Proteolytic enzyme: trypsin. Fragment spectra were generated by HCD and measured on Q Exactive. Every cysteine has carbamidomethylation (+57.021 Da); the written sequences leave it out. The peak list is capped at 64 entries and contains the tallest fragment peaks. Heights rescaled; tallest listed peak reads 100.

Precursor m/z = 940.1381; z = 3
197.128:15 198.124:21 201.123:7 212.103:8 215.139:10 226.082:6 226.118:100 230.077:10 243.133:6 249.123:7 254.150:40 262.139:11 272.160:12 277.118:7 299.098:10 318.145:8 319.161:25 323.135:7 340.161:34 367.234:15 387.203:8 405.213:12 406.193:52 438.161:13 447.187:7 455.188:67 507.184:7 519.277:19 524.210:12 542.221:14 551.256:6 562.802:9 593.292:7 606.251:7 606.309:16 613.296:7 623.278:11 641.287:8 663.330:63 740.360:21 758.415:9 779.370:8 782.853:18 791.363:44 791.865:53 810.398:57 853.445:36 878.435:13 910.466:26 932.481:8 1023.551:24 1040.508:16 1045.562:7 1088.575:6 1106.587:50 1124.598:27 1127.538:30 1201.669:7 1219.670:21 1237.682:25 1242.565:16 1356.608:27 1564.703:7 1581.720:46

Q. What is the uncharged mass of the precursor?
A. Evaluating 3 × (m/z − 1.00728) gives 2817.392 Da.

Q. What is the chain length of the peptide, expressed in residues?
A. Its length is 26 residues.

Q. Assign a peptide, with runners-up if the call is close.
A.
1) KFESTFLGLTIPQNDSVMFGSLSGDK, 99%

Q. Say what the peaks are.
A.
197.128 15 LT-H2O internal
198.124 21 PQ-CO internal
201.123 7 SL internal
212.103 8 ?
215.139 10 LT internal
226.082 6 ?
226.118 100 PQ internal
230.077 10 ND internal
243.133 6 ?
249.123 7 TF internal
254.150 40 GLT-H2O internal
262.139 11 y2+
272.160 12 GLT internal
277.118 7 FE internal
299.098 10 ?
318.145 8 SVM internal
319.161 25 y3+
323.135 7 ?
340.161 34 PQN internal
367.234 15 ?
387.203 8 b3-H2O+
405.213 12 b3+
406.193 52 y4+
438.161 13 ?
447.187 7 ?
455.188 67 PQND internal
507.184 7 ?
519.277 19 y5+
524.210 12 ?
542.221 14 PQNDS internal
551.256 6 ?
562.802 9 b10++
593.292 7 b5+
606.251 7 ?
606.309 16 y6+
613.296 7 ?
623.278 11 ?
641.287 8 PQNDSV internal
663.330 63 y7+
740.360 21 b6+
758.415 9 ?
779.370 8 ?
782.853 18 y15-NH3++
791.363 44 y15++
791.865 53 y15++ iso1
810.398 57 y8+
853.445 36 b7+
878.435 13 ?
910.466 26 b8+
932.481 8 ?
1023.551 24 b9+
1040.508 16 y10+
1045.562 7 ?
1088.575 6 ?
1106.587 50 b10-H2O+
1124.598 27 b10+
1127.538 30 y11+
1201.669 7 ?
1219.670 21 b11-H2O+
1237.682 25 b11+
1242.565 16 y12+
1356.608 27 y13+
1564.703 7 y15-NH3+
1581.720 46 y15+

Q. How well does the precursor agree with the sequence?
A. The deviation from the calculated m/z of 940.1371 is +1.1 ppm.

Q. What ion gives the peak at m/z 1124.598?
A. What appears at m/z 1124.598 is b10+, namely the first 10 residues (KFESTFLGLT), charge 1+.

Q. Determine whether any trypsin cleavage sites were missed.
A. Yes, 1; the enzyme did not cut after K1.

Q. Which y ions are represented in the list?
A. y2, y3, y4, y5, y6, y7, y8, y10, y11, y12, y13 and y15.